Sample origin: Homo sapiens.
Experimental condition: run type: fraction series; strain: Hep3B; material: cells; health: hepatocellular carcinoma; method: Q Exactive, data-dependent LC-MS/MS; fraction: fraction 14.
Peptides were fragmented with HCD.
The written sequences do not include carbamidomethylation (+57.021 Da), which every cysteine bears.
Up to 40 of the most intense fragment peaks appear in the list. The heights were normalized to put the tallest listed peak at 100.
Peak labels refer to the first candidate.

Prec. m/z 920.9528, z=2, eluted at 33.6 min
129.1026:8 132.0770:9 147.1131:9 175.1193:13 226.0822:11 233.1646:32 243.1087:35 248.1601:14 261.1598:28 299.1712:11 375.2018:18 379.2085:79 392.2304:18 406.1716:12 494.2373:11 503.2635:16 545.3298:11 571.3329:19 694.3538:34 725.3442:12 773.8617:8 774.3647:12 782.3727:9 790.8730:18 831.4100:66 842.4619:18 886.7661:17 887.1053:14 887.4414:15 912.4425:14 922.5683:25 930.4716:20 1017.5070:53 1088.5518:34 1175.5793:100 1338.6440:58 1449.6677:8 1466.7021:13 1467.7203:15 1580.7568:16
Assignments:
* 175.1193 = y1
* 233.1646 = a2
* 243.1087 = internal-NQ
* 261.1598 = b2
* 375.2018 = b3
* 379.2085 = y3
* 406.1716 = internal-NQY
* 494.2373 = y4
* 503.2635 = b4
* 694.3538 = y6
* 725.3442 = y13-NH3^2+
* 782.3727 = y14-NH3^2+
* 790.8730 = y14^2+
* 831.4100 = y7
* 912.4425 = parent-NH3^2+
* 930.4716 = y8
* 1017.5070 = y9
* 1088.5518 = y10
* 1175.5793 = y11
* 1338.6440 = y12
* 1449.6677 = y13-NH3
* 1466.7021 = y13
* 1580.7568 = y14
Best candidate: FLNQYSASVHSLDGFR
Match confidence: secure, 99%
Close rivals: nothing close
Chemical formula: C83H121N23O25
Error: +0.4 ppm
Explained intensity: 75%
Cleavages seen: 12 of 15
Species: Homo sapiens
Residues the ladder does not order: F1-L2, S11-L12, G14-F15